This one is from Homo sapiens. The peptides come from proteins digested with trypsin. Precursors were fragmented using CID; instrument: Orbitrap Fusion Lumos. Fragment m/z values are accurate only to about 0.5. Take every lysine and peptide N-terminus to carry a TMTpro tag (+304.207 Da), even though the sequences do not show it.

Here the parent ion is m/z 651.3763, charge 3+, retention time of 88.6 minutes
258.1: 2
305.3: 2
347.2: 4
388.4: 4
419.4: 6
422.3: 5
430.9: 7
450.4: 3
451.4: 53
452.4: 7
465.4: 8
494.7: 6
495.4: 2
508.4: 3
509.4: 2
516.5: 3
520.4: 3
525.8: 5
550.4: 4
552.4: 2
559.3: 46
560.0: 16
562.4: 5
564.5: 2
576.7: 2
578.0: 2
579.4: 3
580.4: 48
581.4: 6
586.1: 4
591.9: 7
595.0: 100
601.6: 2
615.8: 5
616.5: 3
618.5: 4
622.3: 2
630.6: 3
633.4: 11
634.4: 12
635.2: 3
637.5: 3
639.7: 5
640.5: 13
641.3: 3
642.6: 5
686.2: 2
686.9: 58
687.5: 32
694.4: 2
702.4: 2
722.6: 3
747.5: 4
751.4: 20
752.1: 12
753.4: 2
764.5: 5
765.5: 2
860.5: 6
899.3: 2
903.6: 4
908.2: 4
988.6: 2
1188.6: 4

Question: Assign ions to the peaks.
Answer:
  595.0 b8^2
  686.9 b10^2
  451.4 y1
  580.4 y2
  559.3 b7^2
  751.4 b11^2
  634.4 y3-NH3
  633.4 y3-H2O
  452.4 y1+i
  581.4 y2+i
  860.5 b5
  562.4 y2-H2O
  764.5 y4
  618.5 b3
  1188.6 b8
  635.2 y3-NH3+i
  765.5 y4+i
  988.6 b6

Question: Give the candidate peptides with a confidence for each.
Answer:
  ALEELQEALAEK (secure, 99%)

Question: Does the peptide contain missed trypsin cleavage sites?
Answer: There are none.

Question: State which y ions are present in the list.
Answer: y1, y2 and y4.

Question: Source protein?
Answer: Protein Hook homolog 1 (HOOK1, Q9UJC3), residues 183 to 194.